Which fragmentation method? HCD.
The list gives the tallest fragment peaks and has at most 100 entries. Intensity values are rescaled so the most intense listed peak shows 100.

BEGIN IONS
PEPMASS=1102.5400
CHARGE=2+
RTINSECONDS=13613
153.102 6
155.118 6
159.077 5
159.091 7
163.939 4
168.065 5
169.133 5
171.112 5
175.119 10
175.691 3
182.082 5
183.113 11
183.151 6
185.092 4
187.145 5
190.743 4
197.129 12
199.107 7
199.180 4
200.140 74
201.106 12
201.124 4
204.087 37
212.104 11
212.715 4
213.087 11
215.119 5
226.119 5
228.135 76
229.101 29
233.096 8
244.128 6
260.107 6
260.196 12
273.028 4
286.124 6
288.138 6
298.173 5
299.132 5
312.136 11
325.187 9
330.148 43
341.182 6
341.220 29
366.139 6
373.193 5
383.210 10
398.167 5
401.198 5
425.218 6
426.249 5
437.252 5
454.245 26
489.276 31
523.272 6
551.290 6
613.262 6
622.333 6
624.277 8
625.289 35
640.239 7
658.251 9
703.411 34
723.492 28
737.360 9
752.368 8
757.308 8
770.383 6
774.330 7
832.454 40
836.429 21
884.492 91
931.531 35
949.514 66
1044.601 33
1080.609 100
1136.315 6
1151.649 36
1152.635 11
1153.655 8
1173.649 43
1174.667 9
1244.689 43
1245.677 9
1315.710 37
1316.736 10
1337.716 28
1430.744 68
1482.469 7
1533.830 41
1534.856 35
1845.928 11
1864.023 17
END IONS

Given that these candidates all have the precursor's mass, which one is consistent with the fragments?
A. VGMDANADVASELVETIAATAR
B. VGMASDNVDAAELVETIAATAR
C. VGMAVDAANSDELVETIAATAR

B, VGMASDNVDAAELVETIAATAR. Matched fragment ions of the b and y series: 8 for A, 13 for B and 9 for C.

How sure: strong, 90%
Fragment ions: y1 at 175.119; y5 at 489.276; y7 at 703.411; y8 at 832.454; y9 at 931.531; y10 at 1044.601; y11 at 1173.649; y12 at 1244.689; y13 at 1315.710; y14 at 1430.744; y18 at 1845.928; b3 at 288.138; b8 at 774.330; b7-NH3 at 658.251; b8-NH3 at 757.308; int. AAT-H2O at 226.119; int. AAT at 244.128; int. GMA at 260.107